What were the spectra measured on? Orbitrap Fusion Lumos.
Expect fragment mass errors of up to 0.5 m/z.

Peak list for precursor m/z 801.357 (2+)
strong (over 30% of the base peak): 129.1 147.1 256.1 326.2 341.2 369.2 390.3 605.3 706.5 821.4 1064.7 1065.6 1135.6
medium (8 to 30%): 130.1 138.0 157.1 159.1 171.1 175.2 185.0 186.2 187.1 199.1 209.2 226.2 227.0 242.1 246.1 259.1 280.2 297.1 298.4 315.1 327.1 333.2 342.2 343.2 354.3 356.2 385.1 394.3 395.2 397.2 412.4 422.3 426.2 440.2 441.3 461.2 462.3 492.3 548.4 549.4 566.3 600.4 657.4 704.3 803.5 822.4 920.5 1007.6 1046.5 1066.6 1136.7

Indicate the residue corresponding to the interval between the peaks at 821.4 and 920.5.
Peak-to-peak difference 99.1; matches valine (V), residue mass 99.1.

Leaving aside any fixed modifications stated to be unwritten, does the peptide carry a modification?
Yes, namely phosphorylation on S2.

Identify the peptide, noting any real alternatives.
AS[Phospho]DLAGSVDTGSAGSVK (almost certain, 99%)

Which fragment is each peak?
129.1 [y1-H2O]; 147.1 [y1]; 246.1 [y2]; 256.1 [b3-H3PO4]; 326.2 [a3]; 333.2 [y3]; 369.2 [b4-H3PO4]; 390.3 [y4]; 440.2 [b5-H3PO4]; 461.2 [y5]; 548.4 [y6]; 605.3 [y7]; 706.5 [y8]; 821.4 [y9]; 822.4 [y9 13C]; 920.5 [y10]; 1007.6 [y11]; 1046.5 [y12-H2O]; 1064.7 [y12]; 1065.6 [y12 13C]; 1135.6 [y13]; 1136.7 [y13 13C]

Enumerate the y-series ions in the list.
y1, y2, y3, y4, y5, y6, y7, y8, y9, y10, y11, y12 and y13.